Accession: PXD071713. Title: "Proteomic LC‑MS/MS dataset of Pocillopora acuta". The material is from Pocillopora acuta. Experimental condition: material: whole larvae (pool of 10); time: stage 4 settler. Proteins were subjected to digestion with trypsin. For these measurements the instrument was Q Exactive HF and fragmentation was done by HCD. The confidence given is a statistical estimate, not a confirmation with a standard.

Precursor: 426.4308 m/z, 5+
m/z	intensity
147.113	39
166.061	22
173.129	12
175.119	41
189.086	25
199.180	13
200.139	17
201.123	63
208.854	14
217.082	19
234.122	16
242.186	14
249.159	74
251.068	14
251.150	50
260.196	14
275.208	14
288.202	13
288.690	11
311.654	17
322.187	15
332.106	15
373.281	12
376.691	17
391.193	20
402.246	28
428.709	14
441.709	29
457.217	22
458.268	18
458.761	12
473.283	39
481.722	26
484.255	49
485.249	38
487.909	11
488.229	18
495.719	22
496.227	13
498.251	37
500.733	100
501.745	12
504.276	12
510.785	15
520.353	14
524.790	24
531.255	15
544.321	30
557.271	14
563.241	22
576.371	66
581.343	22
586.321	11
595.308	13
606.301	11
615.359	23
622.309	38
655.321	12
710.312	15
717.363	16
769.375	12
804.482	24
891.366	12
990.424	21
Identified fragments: 147.113: y1, 275.208: y2, 576.371: y5, 288.690: y5^2+, 804.482: y7, 510.785: y9^2+, 251.150: b2, 441.709: b7^2+, 498.251: b8^2+, 332.106: int SED, 531.255: int KEC[Carbamidomethyl]L
Top candidate: IHVDKEC[Carbamidomethyl]LLSEDISTLKK (probable)
Modifications: carbamidomethylation on C7 | Formula: C92H158N24O31S | Calculated mass: 2127.1246 Da | Mass error: -3.3 ppm | Explained intensity: 21% | Protein match: MACPF domain-containing protein (PMEA_00025443, A0AAU9VUM5) | Neutral mass: 2127.118 Da | Residues the ladder does not order: I1-H2, V3-C7, S10-E11, D12-I13, S14-L16